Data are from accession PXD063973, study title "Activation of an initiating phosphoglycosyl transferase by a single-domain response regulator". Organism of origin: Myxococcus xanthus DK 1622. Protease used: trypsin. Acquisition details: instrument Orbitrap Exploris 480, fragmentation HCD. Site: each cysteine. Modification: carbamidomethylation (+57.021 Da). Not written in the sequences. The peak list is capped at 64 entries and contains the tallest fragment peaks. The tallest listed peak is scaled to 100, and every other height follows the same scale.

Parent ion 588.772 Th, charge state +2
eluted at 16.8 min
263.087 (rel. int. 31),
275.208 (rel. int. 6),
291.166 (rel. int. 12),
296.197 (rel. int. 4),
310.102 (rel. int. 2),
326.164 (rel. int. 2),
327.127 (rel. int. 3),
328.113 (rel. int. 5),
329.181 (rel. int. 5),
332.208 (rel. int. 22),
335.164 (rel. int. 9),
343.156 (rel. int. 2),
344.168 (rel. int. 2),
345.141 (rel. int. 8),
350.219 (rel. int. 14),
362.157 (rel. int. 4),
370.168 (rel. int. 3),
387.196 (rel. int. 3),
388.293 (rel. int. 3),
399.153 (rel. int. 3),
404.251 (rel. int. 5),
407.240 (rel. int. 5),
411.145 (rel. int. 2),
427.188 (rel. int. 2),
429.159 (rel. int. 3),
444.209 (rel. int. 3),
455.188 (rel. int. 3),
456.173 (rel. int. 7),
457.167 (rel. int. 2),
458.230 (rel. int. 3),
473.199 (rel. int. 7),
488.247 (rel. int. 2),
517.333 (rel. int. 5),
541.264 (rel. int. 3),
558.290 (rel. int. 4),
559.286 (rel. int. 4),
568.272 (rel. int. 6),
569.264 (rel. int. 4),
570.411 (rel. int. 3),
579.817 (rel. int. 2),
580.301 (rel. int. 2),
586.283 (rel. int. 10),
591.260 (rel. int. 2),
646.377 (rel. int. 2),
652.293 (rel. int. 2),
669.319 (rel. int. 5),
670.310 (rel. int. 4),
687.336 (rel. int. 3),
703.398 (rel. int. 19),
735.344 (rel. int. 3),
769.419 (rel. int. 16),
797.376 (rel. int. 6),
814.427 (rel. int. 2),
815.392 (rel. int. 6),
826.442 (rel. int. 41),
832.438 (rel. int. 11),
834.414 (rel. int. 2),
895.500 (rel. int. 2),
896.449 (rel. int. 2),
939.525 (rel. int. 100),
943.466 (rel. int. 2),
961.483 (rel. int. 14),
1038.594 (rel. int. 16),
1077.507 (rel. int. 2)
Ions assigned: y(2)+ +DE (263.087); y(3)+ +V (362.157); y(5)+ +TQ (591.260); b(3)+ +QTD (345.141); b(5)+ +AG (473.199); b(6)+ +I (586.283); b(7)+ +T (687.336); b(8)+ +Q (815.392); b(3)-H2O+ (327.127); b(3)-NH3+ (328.113); b(4)-NH3+ (399.153); b(5)-H2O+ (455.188); b(5)-NH3+ (456.173); b(6)-H2O+ (568.272); b(6)-NH3+ (569.264); b(7)-H2O+ (669.319); b(7)-NH3+ (670.310); b(8)-H2O+ (797.376); b(9)-H2O+ (896.449); a(6)+ (558.290); int TQV (329.181); int TQVD (444.209)
Candidate: QTDAGITQVDE
Estimated probability: 0.99
Alternative assignments: n/a
PTMs: none
Monoisotopic mass: 1175.5306 Da
Intensity explained: 27%
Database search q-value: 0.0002
Measured neutral mass: 1175.529 Da
Termini: one end was not made by the enzyme
Order not shown by the fragments: Q1-D3, A4-G5, D10-E11